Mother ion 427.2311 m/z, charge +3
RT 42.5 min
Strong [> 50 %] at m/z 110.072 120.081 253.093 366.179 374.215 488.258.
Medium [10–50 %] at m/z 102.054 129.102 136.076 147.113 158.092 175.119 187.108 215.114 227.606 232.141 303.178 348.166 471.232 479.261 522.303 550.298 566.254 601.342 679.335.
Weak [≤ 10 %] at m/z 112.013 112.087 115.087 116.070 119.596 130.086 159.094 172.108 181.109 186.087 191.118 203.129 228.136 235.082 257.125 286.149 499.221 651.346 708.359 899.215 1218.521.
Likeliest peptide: HDILAELNAAGR, probability 99%
Chemical formula: C54H90N18O18 | Theoretical neutral mass: 1278.6680 Da | Intensity explained: 74% | Cleavages seen: 10 of 11 | From protein: Flagellar assembly factor FliW (fliW, S6A4R8) | Position in protein: 138-149
Peaks accounted for: 102.05 -> Imm-E, 110.07 -> Imm-H, 112.09 -> Imm-R-NH3, 158.09 -> y1-NH3, 159.09 -> y1-NH3 isotope, 175.12 -> y1, 186.09 -> int NA, 215.11 -> y2-NH3, 228.14 -> int LN, 232.14 -> y2, 235.08 -> b2-H2O, 253.09 -> b2, 257.13 -> int NAA, 286.15 -> y3-NH3, 303.18 -> y3, 348.17 -> b3-H2O, 366.18 -> b3, 374.22 -> y4, 471.23 -> y5-NH3, 479.26 -> b4, 488.26 -> y5, 522.30 -> a5, 550.30 -> b5, 601.34 -> y6, 651.35 -> a6, 679.34 -> b6

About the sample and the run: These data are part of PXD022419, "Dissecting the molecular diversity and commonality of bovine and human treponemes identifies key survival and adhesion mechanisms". Recorded for this sample: organism: Treponema pedis; material: cell pellet. Protein cleavage by trypsin. Acquisition instrument: Q Exactive.